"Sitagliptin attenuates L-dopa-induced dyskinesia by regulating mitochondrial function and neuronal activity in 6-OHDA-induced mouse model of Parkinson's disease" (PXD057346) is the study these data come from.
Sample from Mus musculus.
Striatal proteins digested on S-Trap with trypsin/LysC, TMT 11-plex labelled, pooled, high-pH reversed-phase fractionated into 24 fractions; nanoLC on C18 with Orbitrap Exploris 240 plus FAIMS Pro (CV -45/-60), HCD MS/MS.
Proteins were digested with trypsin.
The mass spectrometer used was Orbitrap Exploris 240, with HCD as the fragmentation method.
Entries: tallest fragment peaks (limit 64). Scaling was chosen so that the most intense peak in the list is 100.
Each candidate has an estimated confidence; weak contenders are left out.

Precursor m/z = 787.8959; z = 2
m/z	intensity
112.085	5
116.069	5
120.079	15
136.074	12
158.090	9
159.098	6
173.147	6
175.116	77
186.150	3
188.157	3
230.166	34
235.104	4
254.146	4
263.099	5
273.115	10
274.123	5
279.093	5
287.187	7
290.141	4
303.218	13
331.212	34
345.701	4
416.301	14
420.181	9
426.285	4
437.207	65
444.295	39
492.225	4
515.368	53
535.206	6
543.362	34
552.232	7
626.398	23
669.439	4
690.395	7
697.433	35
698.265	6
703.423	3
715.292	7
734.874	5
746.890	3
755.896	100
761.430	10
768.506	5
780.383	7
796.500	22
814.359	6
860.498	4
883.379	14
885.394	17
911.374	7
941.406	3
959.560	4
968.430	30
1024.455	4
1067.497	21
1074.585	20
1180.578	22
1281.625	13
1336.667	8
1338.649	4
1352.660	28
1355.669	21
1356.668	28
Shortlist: {"[TMT6plex]-TLVM[Oxidation]AVYDFDR": "almost certain"}
Modifications: a TMT 6/10/11-plex tag on the N-terminus and oxidation on M4 | Elemental formula: C68[13C]4H112N15[15N]O21S | Monoisotopic mass: 1573.8013 Da | Precursor mass error: -15.3 ppm | Backbone bonds with an ion: 10 of 10 | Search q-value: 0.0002 | Neutral mass: 1573.777 Da | Stretches of unproven order: none
Peak labels: {"112.085": "imm. R-17", "120.079": "imm. F", "136.074": "imm. Y", "158.090": "y1-17", "175.116": "y1", "230.166": "tag ion", "235.104": "int. DF-28", "263.099": "int. DF", "273.115": "y2-17", "279.093": "int. YD", "290.141": "y2", "303.218": "a1", "331.212": "b1", "416.301": "a2", "420.181": "y3-17", "426.285": "b2-18", "437.207": "y3", "444.295": "b2", "515.368": "a3", "535.206": "y4-17", "543.362": "b3", "552.232": "y4", "626.398": "b4-64", "690.395": "b4", "697.433": "b5-64", "698.265": "y5-17", "715.292": "y5", "755.896": "p-64^2", "761.430": "b5", "796.500": "b6-64", "814.359": "y6", "860.498": "b6", "885.394": "y7", "959.560": "b7-64", "968.430": "y8-64", "1067.497": "y9-64", "1074.585": "b8-64", "1180.578": "y10-64"}